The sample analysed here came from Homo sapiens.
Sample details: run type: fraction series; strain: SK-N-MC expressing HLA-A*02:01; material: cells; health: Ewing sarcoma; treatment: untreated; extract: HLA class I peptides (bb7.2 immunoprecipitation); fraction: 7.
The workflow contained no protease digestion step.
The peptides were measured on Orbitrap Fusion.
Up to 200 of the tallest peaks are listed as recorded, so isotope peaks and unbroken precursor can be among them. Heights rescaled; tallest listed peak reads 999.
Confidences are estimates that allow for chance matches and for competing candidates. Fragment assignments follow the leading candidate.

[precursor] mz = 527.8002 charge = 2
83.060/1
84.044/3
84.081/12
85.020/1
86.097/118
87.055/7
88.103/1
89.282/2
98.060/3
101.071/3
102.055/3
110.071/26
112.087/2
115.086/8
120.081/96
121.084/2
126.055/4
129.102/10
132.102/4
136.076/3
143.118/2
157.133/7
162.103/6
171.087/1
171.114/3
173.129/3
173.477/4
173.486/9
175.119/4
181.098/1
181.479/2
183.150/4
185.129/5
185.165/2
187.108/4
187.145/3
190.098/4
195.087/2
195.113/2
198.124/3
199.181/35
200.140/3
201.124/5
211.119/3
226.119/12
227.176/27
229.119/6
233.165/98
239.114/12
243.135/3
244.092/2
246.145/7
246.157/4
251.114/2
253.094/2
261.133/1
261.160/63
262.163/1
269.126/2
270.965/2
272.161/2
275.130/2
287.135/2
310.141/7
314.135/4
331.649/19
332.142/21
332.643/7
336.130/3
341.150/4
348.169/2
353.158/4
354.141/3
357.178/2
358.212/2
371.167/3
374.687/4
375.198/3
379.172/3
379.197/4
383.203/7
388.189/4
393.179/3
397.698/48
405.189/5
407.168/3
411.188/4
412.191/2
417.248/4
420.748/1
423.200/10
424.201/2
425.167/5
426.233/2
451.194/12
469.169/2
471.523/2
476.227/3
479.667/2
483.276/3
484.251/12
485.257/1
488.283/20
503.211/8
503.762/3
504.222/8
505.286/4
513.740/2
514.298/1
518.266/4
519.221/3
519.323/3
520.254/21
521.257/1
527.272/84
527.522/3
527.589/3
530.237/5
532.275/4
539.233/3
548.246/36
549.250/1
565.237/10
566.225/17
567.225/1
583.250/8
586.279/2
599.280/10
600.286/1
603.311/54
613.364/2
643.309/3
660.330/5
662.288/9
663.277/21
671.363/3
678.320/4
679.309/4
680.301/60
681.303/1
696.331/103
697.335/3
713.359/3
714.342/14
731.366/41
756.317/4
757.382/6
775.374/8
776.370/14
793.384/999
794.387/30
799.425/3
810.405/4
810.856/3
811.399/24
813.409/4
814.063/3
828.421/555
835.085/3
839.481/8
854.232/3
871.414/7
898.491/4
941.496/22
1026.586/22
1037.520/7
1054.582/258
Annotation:
m/z 828.421: y7
m/z 86.097: imm L/I
m/z 603.311: y5
m/z 731.366: y6
m/z 199.181: a2
m/z 227.176: b2
m/z 811.399: y7-NH3
m/z 488.283: y4
m/z 714.342: y6-NH3
m/z 246.157: y2
m/z 810.405: y7-H2O
m/z 102.055: imm E
m/z 483.276: b8^2
m/z 375.198: y3
m/z 101.071: imm Q
m/z 84.044: imm E-H2O
m/z 713.359: y6-H2O
m/z 586.279: y5-NH3
m/z 357.178: int QDL
m/z 112.087: imm R-NH3
What it could be:
#1 ILPQDLERA 99%
Mods: none | Calculated monoisotopic mass: 1053.5819 Da | Mass error: +3.8 ppm | Bond coverage: 7 of 8 | Protein: Surfeit locus protein 6 (SURF6, O75683) | Residues: 350-358 | Taxon: Homo sapiens | Order not fixed by the main ion series: none